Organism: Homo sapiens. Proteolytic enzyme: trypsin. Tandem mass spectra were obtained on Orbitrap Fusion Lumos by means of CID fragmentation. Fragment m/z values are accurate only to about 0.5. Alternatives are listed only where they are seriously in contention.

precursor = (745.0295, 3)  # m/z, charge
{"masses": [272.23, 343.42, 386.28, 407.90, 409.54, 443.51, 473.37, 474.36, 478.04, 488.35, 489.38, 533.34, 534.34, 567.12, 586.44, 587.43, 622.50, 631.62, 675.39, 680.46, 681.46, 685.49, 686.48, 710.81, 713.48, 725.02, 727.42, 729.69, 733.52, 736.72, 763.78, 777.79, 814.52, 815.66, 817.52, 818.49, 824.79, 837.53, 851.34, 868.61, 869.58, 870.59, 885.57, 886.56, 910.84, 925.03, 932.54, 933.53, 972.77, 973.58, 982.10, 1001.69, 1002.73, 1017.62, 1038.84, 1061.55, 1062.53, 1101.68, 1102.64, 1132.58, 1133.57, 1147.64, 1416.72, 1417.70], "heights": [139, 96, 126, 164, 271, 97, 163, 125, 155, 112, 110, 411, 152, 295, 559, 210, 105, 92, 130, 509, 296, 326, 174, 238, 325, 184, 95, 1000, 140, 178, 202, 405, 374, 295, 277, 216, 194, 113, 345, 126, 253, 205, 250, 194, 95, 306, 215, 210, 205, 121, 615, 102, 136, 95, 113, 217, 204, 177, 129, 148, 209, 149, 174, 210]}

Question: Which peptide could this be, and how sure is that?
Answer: [TMT6plex]-ALGDVEASEAEDHFFNPR
Match confidence: 99%

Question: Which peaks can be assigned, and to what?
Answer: 272.23 [y2], 386.28 [y3], 533.34 [y4], 534.34 [y4 13C], 567.12 [y9(2+)], 586.44 [b4], 587.43 [b4 13C], 622.50 [y10-H2O(2+)], 631.62 [y10(2+)], 680.46 [y5], 681.46 [y5 13C], 685.49 [b5], 686.48 [b5 13C], 777.79 [b13(2+)], 814.52 [b6], 817.52 [y6], 824.79 [y14(2+)], 851.34 [b14(2+)], 885.57 [b7], 932.54 [y7], 1061.55 [y8], 1101.68 [b9], 1102.64 [b9 13C], 1132.58 [y9], 1416.72 [b12]

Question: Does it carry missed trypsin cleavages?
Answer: No missed sites.

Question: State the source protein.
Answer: WD repeat-containing protein 62 (WDR62, O43379), residues 1074 to 1091.

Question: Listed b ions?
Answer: b4, b5, b6, b7, b9, b12, b13 and b14.